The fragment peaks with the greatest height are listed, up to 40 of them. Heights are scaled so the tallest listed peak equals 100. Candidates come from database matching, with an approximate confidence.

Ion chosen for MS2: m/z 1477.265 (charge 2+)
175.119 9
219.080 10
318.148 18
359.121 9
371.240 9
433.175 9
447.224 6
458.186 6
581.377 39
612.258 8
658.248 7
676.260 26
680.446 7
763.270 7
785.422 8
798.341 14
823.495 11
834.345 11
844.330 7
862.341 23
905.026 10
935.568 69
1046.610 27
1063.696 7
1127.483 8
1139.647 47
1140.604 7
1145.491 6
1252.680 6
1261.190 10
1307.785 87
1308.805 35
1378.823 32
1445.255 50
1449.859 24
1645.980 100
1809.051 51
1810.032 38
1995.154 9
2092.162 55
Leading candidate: M(ox)AVDQDWPSVYPVAAPFKPSAVPLPVR (prob. 0.99)
Modifications: oxidation on M1
Elemental formula: C138H209N33O37S
Explained intensity: 77%
Bonds covered: 16 of 26
Protein match: Small ribosomal subunit protein mS35 (MRPS35, P82673)
Residues: 60-86
Precursor neutral mass: 2952.515 Da
Peak identities:
- 175.119: y1
- 371.240: y3
- 581.377: y5
- 680.446: y6
- 935.568: y9
- 1307.785: y12
- 1378.823: y13
- 1449.859: y14
- 1645.980: y16
- 823.495: y16++
- 1809.051: y17
- 905.026: y17++
- 1995.154: y19
- 1046.610: y20++
- 1139.647: y21++
- 1261.190: y23++
- 219.080: b2
- 318.148: b3
- 433.175: b4
- 676.260: b6
- 862.341: b7
- 1145.491: b10
- 1252.680: y23-NH3++
- 658.248: b6-H2O
- 798.341: b7-CH4SO
- 844.330: b7-H2O
- 1127.483: b10-H2O
- 834.345: a7
- 359.121: DQD internal
- 447.224: PSVY internal
- 458.186: VDQD internal

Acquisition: Organism of origin: Homo sapiens. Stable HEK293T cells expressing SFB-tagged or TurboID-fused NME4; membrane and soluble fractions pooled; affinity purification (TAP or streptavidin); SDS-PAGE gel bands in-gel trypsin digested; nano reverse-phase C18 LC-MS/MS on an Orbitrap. Sample conditions: strain: HEK293T; material: cells; treatment: bait: NME4. The protease here was trypsin. Tandem mass spectra were obtained on Q Exactive HF by means of HCD fragmentation.